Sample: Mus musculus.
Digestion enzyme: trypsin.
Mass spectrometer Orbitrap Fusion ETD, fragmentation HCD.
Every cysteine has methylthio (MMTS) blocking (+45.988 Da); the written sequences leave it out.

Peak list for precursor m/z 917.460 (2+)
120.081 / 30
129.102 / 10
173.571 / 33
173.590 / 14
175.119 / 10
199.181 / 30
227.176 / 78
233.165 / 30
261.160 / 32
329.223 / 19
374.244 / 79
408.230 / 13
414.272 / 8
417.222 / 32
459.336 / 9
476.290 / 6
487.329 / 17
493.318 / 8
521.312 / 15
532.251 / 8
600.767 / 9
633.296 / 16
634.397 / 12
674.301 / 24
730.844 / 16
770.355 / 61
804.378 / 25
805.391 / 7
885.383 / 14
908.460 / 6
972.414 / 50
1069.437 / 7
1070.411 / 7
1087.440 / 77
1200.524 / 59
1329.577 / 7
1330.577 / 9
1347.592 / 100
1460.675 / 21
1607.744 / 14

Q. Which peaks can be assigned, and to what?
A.
1347.592 y11
374.244 b3
227.176 b2
1087.440 y9
770.355 y6
1200.524 y10
972.414 y8
261.160 internal LF
417.222 y3
199.181 a2
233.165 internal LF-CO
120.081 F immonium
804.378 y13(2+)
674.301 y11(2+)
1460.675 y12
487.329 b4
730.844 y12(2+)
633.296 y5
521.312 internal LFIF
1607.744 y13
885.383 y7
408.230 internal FIF
634.397 b5
175.119 y1
600.767 y10(2+)
1330.577 y11-NH3
459.336 a4
532.251 y4
1069.437 y9-H2O
1070.411 y9-NH3
1329.577 y11-H2O
908.460 prec-H2O(2+)

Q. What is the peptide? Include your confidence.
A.
1. ILFIFIDSDHTDNQR [99%]

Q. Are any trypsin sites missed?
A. There are none.